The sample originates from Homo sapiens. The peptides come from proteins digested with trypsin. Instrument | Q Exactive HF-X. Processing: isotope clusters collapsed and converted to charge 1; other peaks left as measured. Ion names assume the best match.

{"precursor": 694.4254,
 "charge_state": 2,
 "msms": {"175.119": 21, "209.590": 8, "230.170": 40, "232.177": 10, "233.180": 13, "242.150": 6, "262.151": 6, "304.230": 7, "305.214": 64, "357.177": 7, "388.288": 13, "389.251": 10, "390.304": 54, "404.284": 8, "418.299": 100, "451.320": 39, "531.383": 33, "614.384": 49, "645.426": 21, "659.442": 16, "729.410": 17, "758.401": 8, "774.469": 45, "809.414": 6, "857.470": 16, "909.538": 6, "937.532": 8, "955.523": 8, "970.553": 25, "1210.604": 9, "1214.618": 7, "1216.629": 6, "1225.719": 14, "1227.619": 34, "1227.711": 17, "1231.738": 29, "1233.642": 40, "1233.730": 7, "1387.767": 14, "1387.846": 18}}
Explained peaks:
451.320 → y1+ +K[TMTpro]
614.384 → y2+ +Y
857.470 → y5+ +GEG
970.553 → y6+ +L
418.299 → b1+ +[TMTpro]-L
531.383 → b2+ +L
774.469 → b5+ +GEG
937.532 → b6+ +Y
390.304 → a1+
909.538 → a6+
1387.846 → parent+
357.177 → int. LGEG
305.214 → intact tag
Candidate sequences: {"[TMTpro]-LLGEGYK[TMTpro]": "60%", "[TMTpro]-LLGGEYK[TMTpro]": "15%"}
Two adjacent residues could be the other way round.
Observed mass: 1386.836 Da